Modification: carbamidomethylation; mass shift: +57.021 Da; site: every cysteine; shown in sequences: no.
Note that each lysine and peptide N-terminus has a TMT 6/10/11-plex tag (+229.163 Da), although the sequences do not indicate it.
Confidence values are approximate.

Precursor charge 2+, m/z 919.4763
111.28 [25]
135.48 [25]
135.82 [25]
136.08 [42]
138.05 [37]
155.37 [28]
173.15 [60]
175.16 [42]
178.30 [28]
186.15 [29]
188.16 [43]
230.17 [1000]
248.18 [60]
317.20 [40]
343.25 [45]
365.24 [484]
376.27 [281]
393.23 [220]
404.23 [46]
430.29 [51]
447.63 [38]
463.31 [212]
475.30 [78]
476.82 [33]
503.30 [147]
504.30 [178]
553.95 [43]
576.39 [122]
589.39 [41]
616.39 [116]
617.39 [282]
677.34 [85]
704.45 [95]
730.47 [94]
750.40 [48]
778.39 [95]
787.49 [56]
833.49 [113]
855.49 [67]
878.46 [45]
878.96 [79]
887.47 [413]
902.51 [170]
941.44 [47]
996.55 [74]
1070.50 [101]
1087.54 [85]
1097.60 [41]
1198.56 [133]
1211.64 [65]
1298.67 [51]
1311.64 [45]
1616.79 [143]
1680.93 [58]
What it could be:
  YM(+15.99)SNTYEQLSK (confidence 99%)
PTMs: oxidation on M2 | Molecular formula: C75[13C]8H130N16[15N]2O26S | Calculated monoisotopic mass: 1836.9333 Da | Mass error: +2.6 ppm | Explained intensity: 59% | Precursor neutral mass: 1836.938 Da
What each peak is:
  136.08 imm Y
  230.17 intact tag
  365.24 a1
  376.27 y1
  393.23 b1
  463.31 y2
  576.39 y3
  704.45 y4
  778.39 b5-CH4SO
  833.49 y5
  887.47 prec-CH4SO(2+)
  996.55 y6
  1070.50 b7-CH4SO
  1097.60 y7
  1198.56 b8-CH4SO
  1211.64 y8
  1298.67 y9
  1311.64 b9-CH4SO

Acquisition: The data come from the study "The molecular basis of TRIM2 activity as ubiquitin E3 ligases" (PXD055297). Species in the dataset: Homo sapiens and Mus musculus. The sample: method: TMT isobaric labelling, high pH reversed-phase fractionation, nanoLC-MS/MS DDA; fraction: fraction 11. The proteins had been digested by trypsin. Fragmentation by HCD.